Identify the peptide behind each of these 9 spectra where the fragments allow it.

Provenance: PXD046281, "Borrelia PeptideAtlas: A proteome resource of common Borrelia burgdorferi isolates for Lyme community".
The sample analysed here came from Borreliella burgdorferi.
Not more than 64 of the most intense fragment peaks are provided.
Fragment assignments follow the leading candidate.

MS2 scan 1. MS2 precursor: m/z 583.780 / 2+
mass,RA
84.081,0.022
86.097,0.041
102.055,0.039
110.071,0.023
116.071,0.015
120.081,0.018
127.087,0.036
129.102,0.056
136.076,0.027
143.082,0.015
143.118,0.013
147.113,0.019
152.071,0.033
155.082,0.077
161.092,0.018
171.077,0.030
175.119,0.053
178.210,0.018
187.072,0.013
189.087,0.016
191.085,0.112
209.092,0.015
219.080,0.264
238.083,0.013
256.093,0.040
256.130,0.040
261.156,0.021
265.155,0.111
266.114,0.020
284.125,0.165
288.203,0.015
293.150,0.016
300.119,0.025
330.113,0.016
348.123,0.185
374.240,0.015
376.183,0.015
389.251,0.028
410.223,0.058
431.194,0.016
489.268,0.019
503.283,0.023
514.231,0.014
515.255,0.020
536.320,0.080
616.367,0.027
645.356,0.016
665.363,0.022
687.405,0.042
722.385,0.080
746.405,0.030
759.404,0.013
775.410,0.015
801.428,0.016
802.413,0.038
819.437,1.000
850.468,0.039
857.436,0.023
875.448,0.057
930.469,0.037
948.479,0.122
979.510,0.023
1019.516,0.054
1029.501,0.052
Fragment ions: 175.119 is y1, 288.203 is y2, 389.251 is y3, 536.320 is y4, 665.363 is y5, 722.385 is y6, 819.437 is y7, 410.223 is y7++, 948.479 is y8, 1019.516 is y9, 219.080 is b2, 348.123 is b3, 801.428 is y7-H2O, 802.413 is y7-NH3, 930.469 is y8-H2O, 155.082 is b2-CH4SO, 284.125 is b3-CH4SO, 330.113 is b3-H2O, 191.085 is a2, 187.072 is internal GE, 431.194 is internal PGEF, 86.097 is imm(L/I), 102.055 is imm(E), 120.081 is imm(F)
Candidate: M(ox)AEPGEFTLR
Probability: 0.99
Monoisotopic mass: 1165.5438 Da

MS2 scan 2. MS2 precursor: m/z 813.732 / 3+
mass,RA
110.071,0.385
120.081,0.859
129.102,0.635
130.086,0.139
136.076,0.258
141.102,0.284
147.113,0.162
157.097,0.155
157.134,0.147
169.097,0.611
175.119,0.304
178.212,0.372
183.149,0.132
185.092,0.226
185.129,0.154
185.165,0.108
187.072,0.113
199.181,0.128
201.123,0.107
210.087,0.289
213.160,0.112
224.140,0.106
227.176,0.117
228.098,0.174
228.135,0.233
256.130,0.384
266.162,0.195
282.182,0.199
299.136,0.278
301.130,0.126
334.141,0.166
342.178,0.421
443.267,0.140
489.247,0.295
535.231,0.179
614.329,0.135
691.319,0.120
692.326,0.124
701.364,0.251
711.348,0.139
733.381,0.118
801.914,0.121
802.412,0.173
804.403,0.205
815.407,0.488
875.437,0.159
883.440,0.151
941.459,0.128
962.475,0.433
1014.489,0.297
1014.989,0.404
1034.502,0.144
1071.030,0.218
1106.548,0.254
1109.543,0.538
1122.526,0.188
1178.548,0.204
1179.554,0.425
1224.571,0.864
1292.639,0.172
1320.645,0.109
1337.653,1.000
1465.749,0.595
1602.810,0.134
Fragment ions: 175.119 is y1, 614.329 is y4, 701.364 is y5, 815.407 is y6, 962.475 is y7, 1109.543 is y8, 1224.571 is y9, 1337.653 is y10, 1465.749 is y11, 733.381 is y11++, 1602.810 is y12, 801.914 is y12++, 883.440 is y13++, 1014.489 is y15++, 1071.030 is y16++, 1106.548 is y17++, 342.178 is y5-H2O++, 141.102 is internal PA-CO, 157.134 is internal AI-CO, 169.097 is internal PA, 185.129 is internal AI, 266.162 is internal HK, 282.182 is internal PAI, 301.130 is internal YH, 110.071 is imm(H), 120.081 is imm(F), 136.076 is imm(Y), 802.412 is y12++ iso1, 1014.989 is y15++ iso1
Candidate: (ac)-SPAIFDYHKLDFFNSYYIR selected as M+1
Probability: 0.99
Monoisotopic mass: 2437.1743 Da

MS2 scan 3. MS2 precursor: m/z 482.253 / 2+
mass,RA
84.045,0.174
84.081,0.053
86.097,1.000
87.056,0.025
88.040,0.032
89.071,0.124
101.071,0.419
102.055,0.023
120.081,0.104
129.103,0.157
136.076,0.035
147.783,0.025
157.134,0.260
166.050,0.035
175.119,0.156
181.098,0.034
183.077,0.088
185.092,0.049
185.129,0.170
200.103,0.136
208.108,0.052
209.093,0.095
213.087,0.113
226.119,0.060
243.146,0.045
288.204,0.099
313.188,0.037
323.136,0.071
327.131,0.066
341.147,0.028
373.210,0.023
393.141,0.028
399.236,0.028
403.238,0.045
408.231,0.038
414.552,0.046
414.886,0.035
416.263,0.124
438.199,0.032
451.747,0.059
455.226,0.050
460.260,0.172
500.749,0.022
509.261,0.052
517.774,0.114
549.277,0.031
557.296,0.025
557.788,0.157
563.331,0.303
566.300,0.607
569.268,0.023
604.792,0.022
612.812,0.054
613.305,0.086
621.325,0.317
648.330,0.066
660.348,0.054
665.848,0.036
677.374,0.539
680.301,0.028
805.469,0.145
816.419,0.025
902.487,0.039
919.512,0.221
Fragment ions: none
Candidate: unassigned

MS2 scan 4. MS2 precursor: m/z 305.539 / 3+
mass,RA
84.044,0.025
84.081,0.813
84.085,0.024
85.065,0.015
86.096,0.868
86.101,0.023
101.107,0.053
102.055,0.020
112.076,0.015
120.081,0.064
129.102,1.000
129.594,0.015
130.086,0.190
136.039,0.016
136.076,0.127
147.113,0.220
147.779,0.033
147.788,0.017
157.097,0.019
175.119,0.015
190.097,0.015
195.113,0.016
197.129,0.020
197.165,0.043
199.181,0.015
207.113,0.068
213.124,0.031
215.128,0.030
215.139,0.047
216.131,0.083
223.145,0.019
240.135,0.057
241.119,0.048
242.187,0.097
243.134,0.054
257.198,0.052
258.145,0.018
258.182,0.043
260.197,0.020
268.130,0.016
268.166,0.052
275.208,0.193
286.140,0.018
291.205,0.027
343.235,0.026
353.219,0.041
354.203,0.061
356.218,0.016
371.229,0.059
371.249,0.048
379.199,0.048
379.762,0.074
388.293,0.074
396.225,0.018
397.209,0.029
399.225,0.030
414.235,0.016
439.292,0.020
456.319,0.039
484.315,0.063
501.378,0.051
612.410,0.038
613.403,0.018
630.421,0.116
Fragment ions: 147.113 is y1, 275.208 is y2, 388.293 is y3, 501.378 is y4, 379.762 is y7++, 213.124 is b2, 129.102 is y1-H2O, 130.086 is y1-NH3, 257.198 is y2-H2O, 258.182 is y2-NH3, 129.594 is y2-NH3++, 371.249 is y7-NH3++, 195.113 is b2-H2O, 240.135 is internal GIS-H2O, 258.145 is internal GIS, 371.229 is internal GISI, 84.081 is imm(K-NH3), 86.096 is imm(L/I), 101.107 is imm(K)
Candidate: (ac)-IGISIIKK selected as M+1
Probability: 0.90
Monoisotopic mass: 912.6008 Da

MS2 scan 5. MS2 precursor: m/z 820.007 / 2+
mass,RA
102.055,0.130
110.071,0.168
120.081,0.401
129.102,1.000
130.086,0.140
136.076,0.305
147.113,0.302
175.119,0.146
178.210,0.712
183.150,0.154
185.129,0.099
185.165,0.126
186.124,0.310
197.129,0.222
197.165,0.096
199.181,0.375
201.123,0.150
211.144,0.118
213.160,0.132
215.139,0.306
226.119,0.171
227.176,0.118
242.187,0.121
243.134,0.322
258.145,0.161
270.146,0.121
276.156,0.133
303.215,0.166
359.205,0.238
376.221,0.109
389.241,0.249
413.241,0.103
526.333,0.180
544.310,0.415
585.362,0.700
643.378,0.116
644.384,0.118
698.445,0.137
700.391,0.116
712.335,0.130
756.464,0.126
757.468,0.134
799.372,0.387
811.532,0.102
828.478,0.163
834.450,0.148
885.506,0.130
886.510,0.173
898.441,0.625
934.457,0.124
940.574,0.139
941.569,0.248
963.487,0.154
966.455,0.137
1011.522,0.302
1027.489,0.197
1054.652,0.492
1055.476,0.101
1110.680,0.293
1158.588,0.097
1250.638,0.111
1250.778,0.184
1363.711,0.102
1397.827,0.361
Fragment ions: 147.113 is y1, 276.156 is y2, 389.241 is y3, 585.362 is y5, 698.445 is y6, 811.532 is y7, 940.574 is y8, 1110.680 is y9, 1397.827 is y12, 242.187 is b2, 828.478 is b7, 941.569 is b8, 1054.652 is b9, 1250.778 is b11, 129.102 is y1-H2O, 130.086 is y1-NH3, 258.145 is y2-H2O, 413.241 is internal IK(ac)E, 102.055 is imm(E)
Candidate: KISSIK(ac)ELLPVLEK
Probability: 0.99
Monoisotopic mass: 1637.9968 Da

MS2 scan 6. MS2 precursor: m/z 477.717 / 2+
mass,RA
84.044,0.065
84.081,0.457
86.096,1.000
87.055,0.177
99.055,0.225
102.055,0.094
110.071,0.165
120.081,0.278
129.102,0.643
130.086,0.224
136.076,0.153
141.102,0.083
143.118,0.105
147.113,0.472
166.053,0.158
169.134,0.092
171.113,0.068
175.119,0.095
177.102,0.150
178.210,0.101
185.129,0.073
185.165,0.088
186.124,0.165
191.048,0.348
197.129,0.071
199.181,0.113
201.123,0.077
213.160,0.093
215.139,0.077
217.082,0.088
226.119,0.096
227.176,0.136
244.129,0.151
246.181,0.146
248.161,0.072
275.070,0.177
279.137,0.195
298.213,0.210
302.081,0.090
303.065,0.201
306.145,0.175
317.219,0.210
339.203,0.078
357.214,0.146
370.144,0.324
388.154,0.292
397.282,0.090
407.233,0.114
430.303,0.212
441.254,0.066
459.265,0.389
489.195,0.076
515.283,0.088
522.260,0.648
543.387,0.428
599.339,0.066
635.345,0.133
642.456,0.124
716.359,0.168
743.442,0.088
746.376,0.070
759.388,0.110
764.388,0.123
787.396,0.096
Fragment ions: 166.053 is y1, 279.137 is y2, 407.233 is y3, 522.260 is y4, 635.345 is y5, 764.388 is y6, 215.139 is y2-CH4SO, 746.376 is y6-H2O, 357.214 is internal IDK, 84.044 is imm(E-H2O), 84.081 is imm(K-NH3), 86.096 is imm(L/I), 102.055 is imm(E)
Candidate: (ac)-M(ox)EIDKLM(ox) selected as M+1
Probability: 0.90
Monoisotopic mass: 952.4246 Da

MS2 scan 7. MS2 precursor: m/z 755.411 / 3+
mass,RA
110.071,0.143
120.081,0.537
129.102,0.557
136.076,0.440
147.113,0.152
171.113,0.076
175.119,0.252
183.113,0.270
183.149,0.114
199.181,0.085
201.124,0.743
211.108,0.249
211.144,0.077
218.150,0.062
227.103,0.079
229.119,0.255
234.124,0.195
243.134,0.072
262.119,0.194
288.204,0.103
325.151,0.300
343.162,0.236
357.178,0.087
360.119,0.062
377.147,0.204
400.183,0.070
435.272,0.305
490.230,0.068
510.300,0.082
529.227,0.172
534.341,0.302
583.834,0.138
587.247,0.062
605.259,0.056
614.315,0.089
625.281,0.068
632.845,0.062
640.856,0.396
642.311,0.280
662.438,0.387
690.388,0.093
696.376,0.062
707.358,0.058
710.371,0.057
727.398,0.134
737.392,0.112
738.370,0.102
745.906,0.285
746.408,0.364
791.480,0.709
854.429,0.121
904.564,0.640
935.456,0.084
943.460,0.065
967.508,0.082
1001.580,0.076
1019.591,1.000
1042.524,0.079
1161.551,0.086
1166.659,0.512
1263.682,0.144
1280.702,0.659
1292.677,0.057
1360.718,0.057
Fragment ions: none
Candidate: no peptide assigned

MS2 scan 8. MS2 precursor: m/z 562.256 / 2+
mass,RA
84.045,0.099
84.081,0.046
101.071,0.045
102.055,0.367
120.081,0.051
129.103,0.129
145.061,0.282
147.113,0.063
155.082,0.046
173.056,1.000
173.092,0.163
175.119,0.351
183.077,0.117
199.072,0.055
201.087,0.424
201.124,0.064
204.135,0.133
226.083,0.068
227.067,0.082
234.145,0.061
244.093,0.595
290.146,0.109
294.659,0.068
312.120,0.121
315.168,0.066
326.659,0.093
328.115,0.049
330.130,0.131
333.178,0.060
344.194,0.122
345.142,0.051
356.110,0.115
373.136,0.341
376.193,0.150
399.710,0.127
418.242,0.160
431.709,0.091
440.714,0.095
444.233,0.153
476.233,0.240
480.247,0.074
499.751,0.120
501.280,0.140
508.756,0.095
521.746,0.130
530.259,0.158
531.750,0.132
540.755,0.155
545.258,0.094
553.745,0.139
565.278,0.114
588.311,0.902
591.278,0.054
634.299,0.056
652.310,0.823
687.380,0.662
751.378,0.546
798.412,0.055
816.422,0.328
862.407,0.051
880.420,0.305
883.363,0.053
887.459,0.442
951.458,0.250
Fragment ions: 175.119 is y1, 290.146 is y2, 418.242 is y3, 565.278 is y4, 652.310 is y5, 326.659 is y5++, 751.378 is y6, 376.193 is y6++, 880.420 is y7, 440.714 is y7++, 951.458 is y8, 476.233 is y8++, 501.280 is y4-CH4SO, 588.311 is y5-CH4SO, 634.299 is y5-H2O, 294.659 is y5-CH4SO++, 687.380 is y6-CH4SO, 344.194 is y6-CH4SO++, 816.422 is y7-CH4SO, 862.407 is y7-H2O, 431.709 is y7-H2O++, 887.459 is y8-CH4SO, 444.233 is y8-CH4SO++, 84.045 is imm(E-H2O), 84.081 is imm(K-NH3), 102.055 is imm(E)
Candidate: (ac)-EAEVSM(ox)KDR selected as M+1
Probability: 0.90
Monoisotopic mass: 1121.5023 Da

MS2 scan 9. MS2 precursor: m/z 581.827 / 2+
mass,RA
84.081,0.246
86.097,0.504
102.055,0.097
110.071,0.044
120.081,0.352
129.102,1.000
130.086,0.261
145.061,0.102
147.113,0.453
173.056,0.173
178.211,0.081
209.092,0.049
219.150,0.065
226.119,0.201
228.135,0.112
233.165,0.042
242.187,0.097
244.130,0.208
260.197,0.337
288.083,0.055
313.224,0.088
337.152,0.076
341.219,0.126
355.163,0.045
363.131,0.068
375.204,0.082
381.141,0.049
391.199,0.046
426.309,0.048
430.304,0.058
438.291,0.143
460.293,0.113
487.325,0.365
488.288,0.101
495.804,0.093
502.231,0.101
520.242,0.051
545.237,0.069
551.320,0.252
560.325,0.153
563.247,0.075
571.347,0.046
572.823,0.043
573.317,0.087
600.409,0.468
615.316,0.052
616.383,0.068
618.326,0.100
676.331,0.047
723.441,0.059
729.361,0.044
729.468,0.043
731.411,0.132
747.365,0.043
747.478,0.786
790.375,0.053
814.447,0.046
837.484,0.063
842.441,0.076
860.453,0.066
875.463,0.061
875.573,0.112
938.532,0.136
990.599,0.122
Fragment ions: 147.113 is y1, 260.197 is y2, 430.304 is y4, 487.325 is y5, 600.409 is y6, 747.478 is y7, 875.573 is y8, 438.291 is y8++, 990.599 is y9, 495.804 is y9++, 129.102 is y1-H2O, 130.086 is y1-NH3, 242.187 is y2-H2O, 572.823 is p-NH3++, 228.135 is internal LGG, 244.130 is internal DK, 341.219 is internal LGGI, 375.204 is internal FLGG, 391.199 is internal DKF, 84.081 is imm(K-NH3), 86.097 is imm(L/I), 102.055 is imm(E), 120.081 is imm(F), 573.317 is p-NH3++ iso1
Candidate: (ac)-EDKFLGGILK selected as M+1
Probability: 0.90
Monoisotopic mass: 1160.6441 Da